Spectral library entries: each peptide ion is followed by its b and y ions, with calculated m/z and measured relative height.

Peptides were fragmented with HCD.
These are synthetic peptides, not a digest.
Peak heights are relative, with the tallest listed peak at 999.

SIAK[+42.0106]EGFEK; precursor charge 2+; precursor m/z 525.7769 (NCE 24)
147.113 50 y1
201.123 320 b2
272.160 60 b3
276.155 20 y2
390.200 10 y6^2
425.719 340 y7^2
442.266 30 b4
480.245 70 y4
482.261 50 y8^2
571.309 20 b5
609.288 150 y5
779.393 160 y6
850.430 999 y7

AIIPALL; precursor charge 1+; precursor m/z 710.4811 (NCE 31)
185.128 220 b2
245.186 300 y2
298.213 80 b3
316.223 50 y3
395.265 110 b4
413.276 999 y4
466.302 160 b5
526.360 90 y5
579.386 50 b6

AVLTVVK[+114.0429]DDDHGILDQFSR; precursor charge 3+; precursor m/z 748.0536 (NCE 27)
171.113 330 b2
175.119 20 y1
262.151 20 y2
284.197 140 b3
385.245 130 b4
409.219 20 y3
484.313 50 b5
536.780 30 y9^2
537.278 160 y4
583.381 20 b6
594.294 50 y10^2
651.807 30 y11^2
652.305 100 y5
654.333 40 b11^2
709.321 150 y12^2
739.386 10 b13^2
765.389 130 y6
830.390 519 y13^2
878.473 40 y7
879.924 999 y14^2
929.458 629 y15^2
935.495 150 y8
979.982 899 y16^2
1036.524 549 y17^2
1072.553 70 y9
1187.580 30 y10
1302.607 30 y11
1307.659 20 b11
1417.634 60 y12

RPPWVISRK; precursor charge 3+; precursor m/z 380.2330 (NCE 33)
147.113 170 y1
195.627 10 y3^2
252.169 70 y4^2
254.161 879 b2
269.150 70 b4^2
303.214 30 y2
351.214 120 b3
390.246 529 y3
503.330 999 y4
537.293 719 b4
602.398 410 y5
636.362 180 b5
788.478 60 y6

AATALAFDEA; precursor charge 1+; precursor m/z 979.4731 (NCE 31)
143.081 91 b2
244.129 480 b3
315.166 999 b4
428.250 869 b5
481.193 91 y4
499.287 519 b6
552.230 78 y5
646.356 91 b7
665.314 52 y6

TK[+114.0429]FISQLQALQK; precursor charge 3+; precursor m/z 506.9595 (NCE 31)
147.113 270 y1
230.150 20 y4^2
275.171 260 y2
294.179 40 y5^2
302.676 40 b4^2
344.193 220 b2
346.192 100 b5^2
350.721 90 y6^2
388.255 260 y3
410.222 50 b6^2
458.267 40 y8^2
459.293 829 y4
466.764 60 b7^2
491.261 360 b3
530.793 30 b8^2
566.311 60 b9^2
587.351 999 y5
588.343 260 y10^2
604.345 490 b4
691.377 220 b5
700.435 789 y6
709.412 30 y11^2
819.436 589 b6
828.494 100 y7
915.526 150 y8
932.520 80 b7
1131.616 10 b9

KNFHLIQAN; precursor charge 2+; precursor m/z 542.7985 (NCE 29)
133.061 729 y1
204.098 549 y2
243.145 40 b2
264.140 20 b4^2
320.682 110 b5^2
332.156 330 y3
377.224 160 b6^2
390.214 100 b3
441.253 999 b7^2
445.241 130 y4
476.772 859 b8^2
527.273 390 b4
558.325 60 y5
640.357 589 b5
695.383 120 y6
753.441 779 b6
842.452 40 y7
881.499 360 b7
952.536 210 b8
956.495 100 y8

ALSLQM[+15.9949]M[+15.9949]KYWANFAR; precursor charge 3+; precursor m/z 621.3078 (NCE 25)
175.119 30 y1
185.128 330 b2
246.156 20 y2
272.160 100 b3
382.696 10 y6^2
393.224 40 y3
468.238 20 b8^2
507.267 110 y4
528.275 20 y8^2
549.770 20 b9^2
578.305 250 y5
601.792 40 y9^2
642.809 30 b10^2
675.310 140 y10^2
739.339 190 y11^2
764.384 230 y6
795.881 160 y12^2
808.884 30 b13^2
839.397 999 y13^2
895.939 20 y14^2
927.447 60 y7
1055.542 10 y8
1098.532 20 b9

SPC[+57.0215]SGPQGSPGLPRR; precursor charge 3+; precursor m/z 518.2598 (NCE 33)
175.119 70 y1
185.092 120 b2
345.123 110 b3
348.219 80 y6^2
391.735 20 y7^2
420.246 100 y8^2
428.273 40 y3
432.155 30 b4
484.275 40 y9^2
489.176 20 b5
532.802 360 y10^2
561.312 569 y11^2
604.828 999 y12^2
684.844 959 y13^2
689.830 10 b14^2
695.431 60 y6
733.370 50 y14^2
839.485 20 y8

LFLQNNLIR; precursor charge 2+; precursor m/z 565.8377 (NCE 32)
175.119 170 y1
261.160 709 b2
288.203 120 y2
374.244 50 b3
379.219 60 y6^2
401.287 60 y3
435.761 120 y7^2
509.296 40 y8^2
515.330 110 y4
629.373 539 y5
757.432 749 y6
870.516 999 y7
1017.584 150 y8

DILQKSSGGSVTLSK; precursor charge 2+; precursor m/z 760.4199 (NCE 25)
147.113 140 y1
229.118 400 b2
234.145 320 y2
342.202 340 b3
347.229 130 y3
448.277 190 y4
470.261 240 b4
525.793 120 y11^2
547.345 30 y5
587.309 90 b12^2
589.822 260 y12^2
598.356 70 b5
634.377 30 y6
646.364 749 y13^2
685.388 160 b6
687.367 50 b14^2
691.398 60 y7
702.906 290 y14^2
748.420 200 y8
772.420 60 b7
829.441 20 b8
835.452 300 y9
922.484 999 y10
973.495 20 b10
1050.579 579 y11
1072.563 60 b11
1173.611 70 b12
1178.638 210 y12
1286.695 100 b13
1291.722 40 y13
1373.727 30 b14

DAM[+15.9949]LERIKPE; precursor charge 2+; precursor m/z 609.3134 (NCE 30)
148.060 70 y1
187.071 30 b2
245.113 999 y2
334.107 70 b3
366.671 10 b6^2
373.208 50 y3
516.281 60 y8^2
535.787 80 b9^2
551.800 90 y9^2
642.393 20 y5
732.334 30 b6
771.436 40 y6
845.419 60 b7
884.520 60 y7
973.514 450 b8

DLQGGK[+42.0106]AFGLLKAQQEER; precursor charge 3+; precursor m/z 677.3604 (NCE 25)
229.118 90 b2
357.177 60 b3
414.198 20 b4
444.730 20 y7^2
501.272 20 y8^2
586.325 80 y10^2
659.859 80 y11^2
695.378 160 y12^2
760.358 30 y6
780.431 60 y13^2
808.941 140 y14^2
837.452 999 y15^2
901.481 310 y16^2

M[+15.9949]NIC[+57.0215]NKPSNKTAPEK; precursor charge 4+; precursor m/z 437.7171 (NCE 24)
147.113 185 y1
187.108 74 y3^2
262.086 148 b2
273.150 111 y5^2
324.510 111 y9^3
337.198 37 y6^2
373.208 592 y3
375.170 148 b3
405.223 185 y11^3
444.245 333 y4
458.566 703 y12^3
486.261 999 y9^2
496.261 666 y13^3
534.275 481 y14^3
545.293 370 y5
550.309 37 y10^2
602.284 74 b10^2
607.330 74 y11^2
687.346 185 y12^2